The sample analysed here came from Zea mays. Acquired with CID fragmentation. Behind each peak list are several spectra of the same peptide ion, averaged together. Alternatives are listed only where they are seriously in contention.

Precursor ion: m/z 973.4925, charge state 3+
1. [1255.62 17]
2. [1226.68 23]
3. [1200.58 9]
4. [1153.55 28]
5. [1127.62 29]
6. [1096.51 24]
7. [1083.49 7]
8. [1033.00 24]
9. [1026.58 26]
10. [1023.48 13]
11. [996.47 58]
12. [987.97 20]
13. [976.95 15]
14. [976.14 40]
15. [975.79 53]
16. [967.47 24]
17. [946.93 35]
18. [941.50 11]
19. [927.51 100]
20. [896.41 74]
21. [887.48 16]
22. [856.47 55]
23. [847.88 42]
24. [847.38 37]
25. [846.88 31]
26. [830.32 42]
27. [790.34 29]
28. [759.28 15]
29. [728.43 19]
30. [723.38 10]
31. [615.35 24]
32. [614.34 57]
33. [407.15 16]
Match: RNDEEDAKEELYSLVTVAEIPAEGLK (90%)
Formula: C126H204N32O47 | Calculated monoisotopic mass: 2917.4557 Da | Share of listed intensity explained: 74% | Order not shown by the fragments: R1-D6, K8-S13, P21-K26
Annotation: 407.15: b7-NH3^2 | 614.34: y6 | 615.35: y6 13C | 759.28: b6 | 790.34: b13^2 | 830.32: b7 | 846.88: b14^2 | 847.38: b14^2 13C | 847.88: b14^2 13C2 | 856.47: y8 | 896.41: b15^2 | 927.51: y9 | 946.93: b16^2 | 967.47: precursor-H2O^3 | 996.47: b17^2 | 1023.48: b18-NH3^2 | 1026.58: y10 | 1096.51: b19^2 | 1127.62: y11 | 1226.68: y12